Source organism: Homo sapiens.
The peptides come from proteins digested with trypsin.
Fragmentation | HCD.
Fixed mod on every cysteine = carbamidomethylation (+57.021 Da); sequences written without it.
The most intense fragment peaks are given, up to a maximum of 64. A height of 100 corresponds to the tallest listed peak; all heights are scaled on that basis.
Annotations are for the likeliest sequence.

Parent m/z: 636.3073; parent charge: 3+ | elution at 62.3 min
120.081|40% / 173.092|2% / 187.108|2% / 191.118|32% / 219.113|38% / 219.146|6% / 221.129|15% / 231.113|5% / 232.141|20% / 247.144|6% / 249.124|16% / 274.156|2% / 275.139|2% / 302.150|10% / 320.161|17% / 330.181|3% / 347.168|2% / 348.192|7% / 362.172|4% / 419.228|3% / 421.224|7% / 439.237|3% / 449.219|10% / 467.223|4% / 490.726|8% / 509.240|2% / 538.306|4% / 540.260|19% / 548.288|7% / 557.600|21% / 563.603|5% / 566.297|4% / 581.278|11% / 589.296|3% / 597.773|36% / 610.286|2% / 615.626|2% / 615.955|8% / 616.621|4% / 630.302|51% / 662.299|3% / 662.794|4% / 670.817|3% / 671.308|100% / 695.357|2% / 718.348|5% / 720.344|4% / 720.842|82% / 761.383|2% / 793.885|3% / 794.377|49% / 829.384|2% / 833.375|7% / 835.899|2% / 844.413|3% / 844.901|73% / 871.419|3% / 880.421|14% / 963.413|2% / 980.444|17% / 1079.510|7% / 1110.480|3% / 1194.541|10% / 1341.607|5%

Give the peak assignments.
232.141 -> y2 +GR, 347.168 -> y3 +D, 718.348 -> y6 +ENK, 833.375 -> y7 +D, 980.444 -> y8 +F, 490.726 -> y8^2, 1079.510 -> y9 +V, 540.260 -> y9^2, 1194.541 -> y10 +N(+0.98), 597.773 -> y10^2, 1341.607 -> y11 +F, 671.308 -> y11^2, 720.842 -> y12^2 +V, 794.377 -> y13^2 +F, 844.901 -> y14^2 +T, 563.603 -> y14^3, 880.421 -> y15^2 +A, 219.113 -> b2 +FA, 320.161 -> b3 +T, 566.297 -> b5 +FV, 963.413 -> y8-NH3, 662.299 -> y11-H2O^2, 662.794 -> y11-NH3^2, 835.899 -> y14-H2O^2, 871.419 -> y15-H2O^2, 302.150 -> b3-H2O, 449.219 -> b4-H2O, 548.288 -> b5-H2O, 695.357 -> b6-H2O, 829.384 -> b14-H2O^2, 191.118 -> a2, 538.306 -> a5, 630.302 -> precursor-H2O^3, 173.092 -> AT internal, 221.129 -> TF-CO internal, 231.113 -> TF-H2O internal, 247.144 -> FV internal, 249.124 -> TF internal, 330.181 -> TFV-H2O internal, 348.192 -> TFV internal, 362.172 -> VFN(+0.98) internal, 419.228 -> ATFV internal, 509.240 -> FVFN(+0.98) internal, 120.081 -> imm(F)

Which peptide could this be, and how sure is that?
1) FATFVFN(+0.98)VFDENKDGR | near certain, 99%